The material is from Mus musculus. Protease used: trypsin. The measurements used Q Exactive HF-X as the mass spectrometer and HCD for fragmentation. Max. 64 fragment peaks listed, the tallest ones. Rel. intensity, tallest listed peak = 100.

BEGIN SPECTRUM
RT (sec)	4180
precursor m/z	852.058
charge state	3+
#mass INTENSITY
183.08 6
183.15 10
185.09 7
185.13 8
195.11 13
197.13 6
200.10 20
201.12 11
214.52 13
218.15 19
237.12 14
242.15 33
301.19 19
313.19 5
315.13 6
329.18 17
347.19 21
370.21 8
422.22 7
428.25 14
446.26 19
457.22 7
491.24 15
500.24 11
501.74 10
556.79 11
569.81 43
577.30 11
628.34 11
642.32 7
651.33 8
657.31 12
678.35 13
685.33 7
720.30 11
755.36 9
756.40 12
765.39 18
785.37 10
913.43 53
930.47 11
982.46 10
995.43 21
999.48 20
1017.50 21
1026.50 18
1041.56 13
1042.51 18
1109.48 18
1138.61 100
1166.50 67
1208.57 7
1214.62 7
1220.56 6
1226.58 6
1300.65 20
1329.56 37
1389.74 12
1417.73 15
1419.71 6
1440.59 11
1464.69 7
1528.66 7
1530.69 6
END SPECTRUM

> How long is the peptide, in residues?
The peptide is 23 residues long.

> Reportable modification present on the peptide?
No, there is none to report.

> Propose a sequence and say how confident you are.
LQQADEDLLAQYGNDDSTMVEAK
Conf.: 99%

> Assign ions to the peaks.
185.13 → int(LA)
200.10 → int(QA)
201.12 → y2-NH3
218.15 → y2
242.15 → b2
313.19 → int(LAQ)
315.13 → int(QAD)
329.18 → y3-H2O
347.19 → y3
370.21 → b3
428.25 → y4-H2O
446.26 → y4
577.30 → y5
678.35 → y6
765.39 → y7
913.43 → b8
995.43 → y9
1026.50 → b9
1109.48 → y10
1166.50 → y11
1208.57 → b11-NH3
1329.56 → y12
1440.59 → y13-NH3
1528.66 → y14

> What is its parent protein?
DNA topoisomerase 2-binding protein 1 (Topbp1, Q6ZQF0), residues 481 to 503.

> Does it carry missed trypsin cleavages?
Missed sites: 0.